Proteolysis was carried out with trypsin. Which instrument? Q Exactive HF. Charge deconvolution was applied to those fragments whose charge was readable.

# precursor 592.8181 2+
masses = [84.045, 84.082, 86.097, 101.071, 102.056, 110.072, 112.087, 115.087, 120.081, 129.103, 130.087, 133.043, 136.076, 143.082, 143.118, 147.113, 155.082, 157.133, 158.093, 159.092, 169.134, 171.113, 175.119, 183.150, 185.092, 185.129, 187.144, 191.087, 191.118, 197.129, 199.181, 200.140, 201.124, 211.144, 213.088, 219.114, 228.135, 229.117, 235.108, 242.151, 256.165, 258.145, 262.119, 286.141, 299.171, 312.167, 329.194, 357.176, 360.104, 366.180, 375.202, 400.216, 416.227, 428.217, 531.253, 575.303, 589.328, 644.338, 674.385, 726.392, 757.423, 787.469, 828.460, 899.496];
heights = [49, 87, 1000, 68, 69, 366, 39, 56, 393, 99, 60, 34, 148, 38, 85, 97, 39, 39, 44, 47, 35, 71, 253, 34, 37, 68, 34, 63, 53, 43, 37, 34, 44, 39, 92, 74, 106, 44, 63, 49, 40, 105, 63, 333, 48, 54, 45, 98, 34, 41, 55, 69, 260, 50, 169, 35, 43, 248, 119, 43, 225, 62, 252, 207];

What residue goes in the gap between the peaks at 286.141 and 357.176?
Measured gap 71.035 versus residue mass 71.037: a match to alanine (A).

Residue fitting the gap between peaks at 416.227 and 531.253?
With a residue mass of 115.027, aspartate (D) matches the gap of 115.026.

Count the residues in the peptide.
A total of 12 residues.

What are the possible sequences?
* DGLAALLDSPGR, confident

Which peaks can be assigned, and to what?
86.10 immonium L/I | 286.14 b3 | 416.23 y4 | 175.12 y1 | 828.46 y8 | 644.34 y6 | 757.42 y7 | 899.50 y9 | 531.25 y5 | 258.15 a3 | 357.18 b4 | 143.12 internal-GL-CO | 171.11 internal-GL | 185.13 internal-LA | 115.09 internal-AA-CO | 312.17 y3-NH3 | 428.22 b5 | 242.15 internal-GLA | 329.19 y3 | 158.09 y1-NH3 | 229.12 internal-LD | 201.12 internal-LD-CO | 256.17 internal-LAA | 157.13 internal-LA-CO | 112.09 immonium R-NH3 | 155.08 internal-PG | 143.08 internal-AA | 185.09 internal-SP